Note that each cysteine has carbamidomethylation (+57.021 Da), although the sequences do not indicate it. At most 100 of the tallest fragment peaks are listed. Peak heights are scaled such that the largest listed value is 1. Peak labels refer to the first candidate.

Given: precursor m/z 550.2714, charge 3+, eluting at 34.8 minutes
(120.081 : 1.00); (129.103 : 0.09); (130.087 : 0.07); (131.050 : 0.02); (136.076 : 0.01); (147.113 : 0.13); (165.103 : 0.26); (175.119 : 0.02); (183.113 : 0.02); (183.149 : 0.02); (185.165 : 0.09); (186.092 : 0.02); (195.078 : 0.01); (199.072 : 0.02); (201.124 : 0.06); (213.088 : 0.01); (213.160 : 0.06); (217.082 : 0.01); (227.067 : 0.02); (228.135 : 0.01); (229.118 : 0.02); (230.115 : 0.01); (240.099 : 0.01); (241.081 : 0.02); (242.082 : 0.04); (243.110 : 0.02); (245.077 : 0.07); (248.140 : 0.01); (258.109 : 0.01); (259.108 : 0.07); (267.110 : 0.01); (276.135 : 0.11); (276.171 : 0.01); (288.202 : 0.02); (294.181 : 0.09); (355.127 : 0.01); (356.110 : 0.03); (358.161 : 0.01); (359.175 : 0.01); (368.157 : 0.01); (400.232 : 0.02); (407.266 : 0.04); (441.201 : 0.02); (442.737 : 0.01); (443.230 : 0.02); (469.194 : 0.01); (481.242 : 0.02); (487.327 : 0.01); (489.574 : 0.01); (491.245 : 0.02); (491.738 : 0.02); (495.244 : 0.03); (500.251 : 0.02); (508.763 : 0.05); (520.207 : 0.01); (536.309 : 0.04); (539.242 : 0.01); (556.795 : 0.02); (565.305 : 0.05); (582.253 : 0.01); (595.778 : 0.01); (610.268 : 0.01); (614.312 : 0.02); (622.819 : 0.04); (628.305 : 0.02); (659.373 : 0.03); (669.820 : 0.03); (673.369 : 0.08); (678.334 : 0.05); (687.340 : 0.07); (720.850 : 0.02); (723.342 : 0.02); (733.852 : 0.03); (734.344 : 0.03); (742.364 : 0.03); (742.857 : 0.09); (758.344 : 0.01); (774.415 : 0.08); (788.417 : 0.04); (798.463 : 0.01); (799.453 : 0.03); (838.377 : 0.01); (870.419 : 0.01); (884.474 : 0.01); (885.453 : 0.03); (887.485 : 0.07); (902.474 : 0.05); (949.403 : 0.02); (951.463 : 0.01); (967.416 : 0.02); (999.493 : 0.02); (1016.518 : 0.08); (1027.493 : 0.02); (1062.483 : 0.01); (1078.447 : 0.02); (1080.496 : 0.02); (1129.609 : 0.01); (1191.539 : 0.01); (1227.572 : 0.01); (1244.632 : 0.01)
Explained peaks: Imm-F 120.081, y1 147.113, b2 276.135, y1-H2O 129.103, y2 294.181, y6 774.415, y8 1016.518, y5 673.369, b2-NH3 259.108, y1-NH3 130.087, y11++ 687.340, ED internal 245.077, DL-CO internal 201.124, y7 902.474, y8++ 508.763, y9++ 565.305, y4 536.309, y10++ 622.819, y3 407.266, y12-H2O++ 742.364, y7-NH3 885.453, DL internal 229.118, THEL internal 481.242, y7-NH3++ 443.230, ED-H2O internal 227.067, y8-NH3 999.493, y9-NH3++ 556.795, NQ internal 243.110, y8-NH3++ 500.251, HE internal 267.110, b4 520.207, THE internal 368.157, ED-CO internal 217.082, QT internal 230.115, y9 1129.609, y2-H2O 276.171, LN internal 228.135, y7-H2O++ 442.737, EDL internal 358.161, a2 248.140, QE internal 258.109, y10 1244.632, QE-H2O internal 240.099
Plausible peptides:
#1 FQEDLNQTHELFK	high, 99%
PTMs: none | Elemental formula: C74H109N19O24 | Calculated monoisotopic mass: 1647.7893 Da | Error: +1.9 ppm | Intensity explained: 63% | Bonds covered: 11 of 12 | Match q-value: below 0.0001 | Protein match: Protease SohB (sohB, A0A6L9JRQ3) | Protein positions: 246-258 | Species: Photorhabdus laumondii | Measured neutral mass: 1647.792 Da | Order not shown by the fragments: F1-Q2

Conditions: The origin of the sample is Photorhabdus laumondii. Enzyme used for proteolysis: trypsin. Acquisition instrument: Q Exactive.